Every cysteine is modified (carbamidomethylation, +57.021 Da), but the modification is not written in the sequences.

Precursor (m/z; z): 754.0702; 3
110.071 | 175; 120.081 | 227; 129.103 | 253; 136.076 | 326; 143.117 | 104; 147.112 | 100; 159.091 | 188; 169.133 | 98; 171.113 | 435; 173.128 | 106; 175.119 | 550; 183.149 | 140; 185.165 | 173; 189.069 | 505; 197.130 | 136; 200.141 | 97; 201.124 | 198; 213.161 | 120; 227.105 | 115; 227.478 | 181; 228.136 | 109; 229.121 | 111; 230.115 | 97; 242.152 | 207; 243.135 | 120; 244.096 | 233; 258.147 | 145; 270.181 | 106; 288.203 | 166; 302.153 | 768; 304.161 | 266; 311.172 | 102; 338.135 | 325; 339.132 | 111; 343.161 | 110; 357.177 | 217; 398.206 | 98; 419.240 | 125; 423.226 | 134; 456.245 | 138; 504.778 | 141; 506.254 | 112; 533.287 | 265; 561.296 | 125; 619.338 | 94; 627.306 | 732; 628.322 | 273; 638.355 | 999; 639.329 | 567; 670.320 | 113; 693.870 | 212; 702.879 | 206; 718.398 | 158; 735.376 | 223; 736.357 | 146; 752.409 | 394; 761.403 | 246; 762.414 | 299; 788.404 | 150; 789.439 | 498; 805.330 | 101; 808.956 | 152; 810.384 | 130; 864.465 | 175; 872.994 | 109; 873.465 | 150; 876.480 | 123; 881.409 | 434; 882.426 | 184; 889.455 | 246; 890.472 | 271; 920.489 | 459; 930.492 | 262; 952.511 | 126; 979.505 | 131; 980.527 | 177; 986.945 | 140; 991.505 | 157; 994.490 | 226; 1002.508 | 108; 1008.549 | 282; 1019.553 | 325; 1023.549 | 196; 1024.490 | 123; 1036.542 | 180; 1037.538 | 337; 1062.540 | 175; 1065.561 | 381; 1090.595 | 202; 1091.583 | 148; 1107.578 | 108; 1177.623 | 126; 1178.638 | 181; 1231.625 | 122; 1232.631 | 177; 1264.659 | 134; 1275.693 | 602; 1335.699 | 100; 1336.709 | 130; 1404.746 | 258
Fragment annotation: y12++ at 638.355 | b3 at 302.153 | y5 at 627.306 | y12 at 1275.693 | y1 at 175.119 | b2 at 189.069 | y14++ at 752.409 | y10 at 1065.561 | y9 at 1008.549 | y2 at 304.161 | y10++ at 533.287 | y17++ at 930.492 | y13 at 1404.746 | internal DQL at 357.177 | y13-H2O++ at 693.870 | y13++ at 702.879 | y11 at 1178.638 | y16-NH3++ at 864.465 | y9-NH3 at 991.505 | y15++ at 808.956 | y9++ at 504.778 | y8++ at 456.245 | b11-H2O at 1177.623 | internal VDQ at 343.161 | y16++ at 872.994 | internal GLV at 270.181 | internal GPGV at 311.172
Assignment: MGLVDQLVEPLGPGVKPPEER
Probability correct: 0.99
Modifications: none; Elemental formula: C100H166N26O31S; Calculated mass: 2259.1933 Da; Cleavages seen: 15 of 20; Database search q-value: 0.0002; Observed mass: 2259.189 Da; Order not fixed by the main ion series: M1-G2, G14-K16, P17-E19
Another precursor seems to contribute: ISYHGSCPQGLADSAWIPFR, 3+, precursor 754.69. Ions: b2 at 201.124 | y3 at 419.240 | y5 at 718.398 | y6 at 789.439 | b7 at 805.330 | y9 at 1062.540

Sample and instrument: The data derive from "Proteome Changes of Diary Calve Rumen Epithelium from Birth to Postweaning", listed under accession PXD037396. Species of origin: Bos taurus. Conditions of this sample: strain: Holstein; material: rumen epithelium. The proteins were cleaved with trypsin. MS2 spectra: HCD, acquired on Q Exactive HF.